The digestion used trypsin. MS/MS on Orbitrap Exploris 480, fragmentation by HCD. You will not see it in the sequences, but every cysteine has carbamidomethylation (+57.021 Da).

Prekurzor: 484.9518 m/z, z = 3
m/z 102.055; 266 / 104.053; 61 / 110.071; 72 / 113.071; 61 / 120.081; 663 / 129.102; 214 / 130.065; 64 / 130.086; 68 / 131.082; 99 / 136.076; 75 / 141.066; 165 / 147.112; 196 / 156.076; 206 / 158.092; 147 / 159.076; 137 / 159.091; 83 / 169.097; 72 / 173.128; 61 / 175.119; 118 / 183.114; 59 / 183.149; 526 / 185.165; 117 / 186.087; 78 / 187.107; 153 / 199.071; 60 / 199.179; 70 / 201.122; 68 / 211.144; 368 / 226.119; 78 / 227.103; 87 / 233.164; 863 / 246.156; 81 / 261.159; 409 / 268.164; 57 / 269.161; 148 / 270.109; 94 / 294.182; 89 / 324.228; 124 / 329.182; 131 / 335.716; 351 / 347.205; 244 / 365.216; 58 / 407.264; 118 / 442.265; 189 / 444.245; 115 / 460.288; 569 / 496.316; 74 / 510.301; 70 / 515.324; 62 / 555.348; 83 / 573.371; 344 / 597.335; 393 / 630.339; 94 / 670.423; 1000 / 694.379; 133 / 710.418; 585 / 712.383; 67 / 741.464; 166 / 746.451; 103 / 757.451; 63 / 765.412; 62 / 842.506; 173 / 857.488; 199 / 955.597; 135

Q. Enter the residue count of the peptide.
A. The peptide is 14 residues long.

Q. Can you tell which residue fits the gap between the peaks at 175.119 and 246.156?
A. Observed 71.037, residue mass 71.037, matched to alanine (A).

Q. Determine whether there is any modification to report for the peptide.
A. The answer is no.

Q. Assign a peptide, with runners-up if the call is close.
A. ASEPLLTAPLLTAR (confidence 99%)

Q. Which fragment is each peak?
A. 175.119 -> y1+, 246.156 -> y2+, 347.205 -> y3+, 460.288 -> y4+, 573.371 -> y5+, 670.423 -> y6+, 335.716 -> y6++, 741.464 -> y7+, 842.506 -> y8+, 955.597 -> y9+, 159.076 -> b2+, 712.383 -> b7+, 158.092 -> y1-NH3+, 141.066 -> b2-H2O+, 270.109 -> b3-H2O+, 694.379 -> b7-H2O+, 765.412 -> b8-H2O+, 131.082 -> a2+, 324.228 -> PLL internal, 496.316 -> PLLTA internal, 102.055 -> E immonium
Probable second peptide in the scan: LFLSQILH, 2+, precursor 485.79. Ions: 156.076 -> y1+, 261.159 -> b2+, 269.161 -> y2+, 510.301 -> y4+, 597.335 -> y5+, 710.418 -> y6+, 857.488 -> y7+